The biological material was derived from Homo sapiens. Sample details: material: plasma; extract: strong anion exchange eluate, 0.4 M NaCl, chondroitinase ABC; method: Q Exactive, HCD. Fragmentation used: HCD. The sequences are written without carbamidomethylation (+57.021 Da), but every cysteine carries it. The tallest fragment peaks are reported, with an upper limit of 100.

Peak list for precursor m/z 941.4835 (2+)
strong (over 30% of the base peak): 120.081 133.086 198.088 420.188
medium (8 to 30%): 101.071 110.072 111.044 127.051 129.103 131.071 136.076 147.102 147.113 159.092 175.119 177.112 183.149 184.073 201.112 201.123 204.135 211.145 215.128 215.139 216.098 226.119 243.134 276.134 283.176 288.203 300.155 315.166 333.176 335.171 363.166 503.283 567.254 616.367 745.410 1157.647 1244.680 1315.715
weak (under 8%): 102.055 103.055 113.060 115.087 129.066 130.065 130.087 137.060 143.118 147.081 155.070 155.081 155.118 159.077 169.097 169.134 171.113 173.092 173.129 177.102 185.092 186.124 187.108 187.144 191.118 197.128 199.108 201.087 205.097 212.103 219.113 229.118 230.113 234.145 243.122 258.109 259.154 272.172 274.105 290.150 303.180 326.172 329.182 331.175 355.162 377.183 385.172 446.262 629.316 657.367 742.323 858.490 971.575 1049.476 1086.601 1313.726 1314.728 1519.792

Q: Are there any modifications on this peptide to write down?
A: Yes, it bears carbamylation on the N-terminus.

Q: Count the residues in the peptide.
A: The peptide has 18 residues.

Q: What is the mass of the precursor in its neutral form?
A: Multiplying (m/z − 1.00728) by 2 gives a neutral mass of 1880.952 Da.

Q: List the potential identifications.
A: (carb)-TAFGFASADLIEIGLEGK
Assignment confidence: 99%

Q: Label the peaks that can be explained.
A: 102.055 = E immonium, 120.081 = F immonium, 129.103 = y1-18, 130.087 = y1-17, 143.118 = IG-28 internal, 147.113 = y1, 159.077 = AS internal, 171.113 = IG internal, 177.102 = FG-28 internal, 186.124 = y2-18, 187.108 = y2-17, 191.118 = AF-28 internal, 198.088 = b2-18, 201.123 = DL-28 internal, 204.135 = y2, 205.097 = FG internal, 212.103 = ASA-18 internal, 215.139 = IE-28 internal, 216.098 = b2, 219.113 = AF internal, 229.118 = DL internal, 230.113 = ASA internal, 243.134 = IE internal, 274.105 = SAD internal, 276.134 = AFG internal, 300.155 = ADL internal, 315.166 = y3-18, 333.176 = y3, 335.171 = a3, 363.166 = b3, 377.183 = FASA internal, 420.188 = b4, 446.262 = y4, 503.283 = y5, 567.254 = b5, 616.367 = y6, 745.410 = y7, 858.490 = y8, 971.575 = y9, 1086.601 = y10, 1157.647 = y11, 1244.680 = y12, 1315.715 = y13, 1519.792 = y15

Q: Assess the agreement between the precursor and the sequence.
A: The m/z calculates to 941.4833, so the error is +0.2 ppm.